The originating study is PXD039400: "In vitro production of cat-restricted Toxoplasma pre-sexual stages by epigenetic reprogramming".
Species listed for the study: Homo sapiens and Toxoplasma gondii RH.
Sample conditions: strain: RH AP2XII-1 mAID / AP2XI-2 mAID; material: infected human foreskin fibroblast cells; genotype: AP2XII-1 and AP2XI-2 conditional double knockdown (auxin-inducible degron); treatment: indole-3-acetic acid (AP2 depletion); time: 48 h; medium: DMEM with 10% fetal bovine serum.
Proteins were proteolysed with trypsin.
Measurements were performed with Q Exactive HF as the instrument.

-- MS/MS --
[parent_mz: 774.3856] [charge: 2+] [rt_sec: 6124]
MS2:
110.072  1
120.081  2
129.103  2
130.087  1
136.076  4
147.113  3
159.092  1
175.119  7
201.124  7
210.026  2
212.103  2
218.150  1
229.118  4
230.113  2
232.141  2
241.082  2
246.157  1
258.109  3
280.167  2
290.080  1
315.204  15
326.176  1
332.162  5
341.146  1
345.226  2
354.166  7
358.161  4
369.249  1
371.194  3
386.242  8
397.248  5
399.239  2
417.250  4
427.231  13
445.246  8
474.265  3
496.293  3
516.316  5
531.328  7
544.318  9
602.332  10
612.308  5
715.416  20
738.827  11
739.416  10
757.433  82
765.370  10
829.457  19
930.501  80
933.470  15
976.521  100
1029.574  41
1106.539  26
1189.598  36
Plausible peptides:
1. QELAEEDSLFAPAK (highly likely)
Chemical formula: C68H106N16O25; Precursor error: +3.3 ppm; Backbone bonds with an ion: 7 of 13; Protein's organism: Toxoplasma gondii; Order taken from the database: Q1-E2, E5-F10
Marked peaks: 147.113 = y1; 218.150 = y2; 315.204 = y3; 386.242 = y4; 1106.539 = y10; 258.109 = b2; 371.194 = b3; 129.103 = y1-H2O; 130.087 = y1-NH3; 201.124 = y2-NH3; 715.416 = y7-H2O; 241.082 = b2-NH3; 354.166 = b3-NH3; 230.113 = a2; 120.081 = imm F
Probable co-eluting peptide: DLEC[Carbamidomethyl]VTNLQEVAR (2+, m/z 773.88): 175.119 = y1; 229.118 = b2; 246.157 = y2; 345.226 = y3; 358.161 = b3; 829.457 = y7; 930.501 = y8; 1029.574 = y9; 1189.598 = y10